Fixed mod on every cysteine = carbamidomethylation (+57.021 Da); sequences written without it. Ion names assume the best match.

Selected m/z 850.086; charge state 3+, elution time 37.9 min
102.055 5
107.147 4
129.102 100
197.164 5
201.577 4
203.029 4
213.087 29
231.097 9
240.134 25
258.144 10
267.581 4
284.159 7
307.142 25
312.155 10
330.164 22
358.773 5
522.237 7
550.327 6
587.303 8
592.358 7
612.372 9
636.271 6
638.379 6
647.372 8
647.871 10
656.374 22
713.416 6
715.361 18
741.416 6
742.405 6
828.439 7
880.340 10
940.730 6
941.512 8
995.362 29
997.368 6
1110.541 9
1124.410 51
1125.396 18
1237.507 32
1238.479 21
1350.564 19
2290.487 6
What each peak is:
a(1): 102.055
y(1)-H2O: 129.102
b(2)-H2O: 213.087
b(2): 231.097
internal-KE-H2O: 240.134
internal-KE: 258.144
y(2): 307.142
b(3)-H2O: 312.155
b(3): 330.164
y(4): 522.237
b(5): 587.303
y(5): 636.271
b(11)-H2O^2: 647.372
b(11)-NH3^2: 647.871
b(11)^2: 656.374
b(6): 715.361
b(7): 828.439
y(7): 880.340
b(8): 941.512
y(8): 995.362
y(9): 1124.410
y(10): 1237.507
y(11): 1350.564
Call: [+42.0106]-STVKEQLIEKLIEDDENSQCK
Conf.: 99%
Close rivals: none found
Elemental formula: C106H178N28O42S
Intensity explained: 77%
Source protein: L-lactate dehydrogenase C chain (LDHC, P07864)
Position in protein: 2-22
Neutral mass: 2547.236 Da
Order taken from the database: S1-T2, K4-E5, E9-K10, D15-E16, S18-Q19, C20-K21

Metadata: Organism of origin: Homo sapiens. Experimental condition: material: ejaculated spermatozoa. Digestion of the proteins employed trypsin. How were the ions fragmented? By HCD.